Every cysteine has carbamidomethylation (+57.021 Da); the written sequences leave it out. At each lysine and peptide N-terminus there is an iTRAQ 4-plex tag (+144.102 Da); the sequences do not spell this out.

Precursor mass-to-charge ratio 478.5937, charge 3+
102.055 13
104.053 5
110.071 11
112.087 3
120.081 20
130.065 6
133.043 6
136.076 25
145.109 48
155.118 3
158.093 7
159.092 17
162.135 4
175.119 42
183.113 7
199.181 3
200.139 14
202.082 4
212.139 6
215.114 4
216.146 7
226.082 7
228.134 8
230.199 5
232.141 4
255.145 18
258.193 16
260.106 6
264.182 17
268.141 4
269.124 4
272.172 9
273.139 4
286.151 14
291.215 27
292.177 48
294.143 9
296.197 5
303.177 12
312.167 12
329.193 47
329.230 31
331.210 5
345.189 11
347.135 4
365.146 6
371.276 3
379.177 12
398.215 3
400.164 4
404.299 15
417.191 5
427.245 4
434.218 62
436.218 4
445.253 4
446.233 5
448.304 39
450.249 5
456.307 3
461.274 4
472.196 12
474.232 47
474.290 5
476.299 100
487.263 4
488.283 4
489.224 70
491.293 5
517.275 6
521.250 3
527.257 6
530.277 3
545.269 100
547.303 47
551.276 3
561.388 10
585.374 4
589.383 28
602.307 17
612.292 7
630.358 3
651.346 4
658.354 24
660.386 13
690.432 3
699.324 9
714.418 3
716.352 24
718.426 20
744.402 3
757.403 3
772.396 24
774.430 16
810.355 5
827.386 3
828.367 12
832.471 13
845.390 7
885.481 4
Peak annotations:
- y1 +R, 175.12
- y2 +P, 272.17
- y3 +G, 329.19
- y4 +C, 489.22
- y5 +L, 602.31
- y6 +N, 716.35
- y7 +E, 845.39
- b1 +L, 258.19
- b2 +A, 329.23
- b3 +F, 476.30
- b4 +I, 589.38
- b5 +E, 718.43
- b6 +N, 832.47
- y1-NH3, 158.09
- y2-NH3, 255.15
- y3-NH3, 312.17
- y4-NH3, 472.20
- y6-NH3, 699.32
- y7-H2O, 827.39
- y7-NH3, 828.37
- a1, 230.20
- a3, 448.30
- a4, 561.39
- a5, 690.43
- immonium E, 102.06
- immonium R-NH3, 112.09
- immonium F, 120.08
- immonium C(cam), 133.04
- tag ion, 145.11
Putative IDs:
#1 LAFIENLCGPR	99%
PTMs: only the fixed ones
Molecular formula: C61[13C]3H104N17[15N]O17S
Intensity explained: 45%
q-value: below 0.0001
Neutral mass: 1432.759 Da

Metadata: The sample is from Mus musculus. Sample details: material: sperm; itraq mix: Cmtm4 knockout and wild type. Digest: trypsin. Spectra from Q Exactive.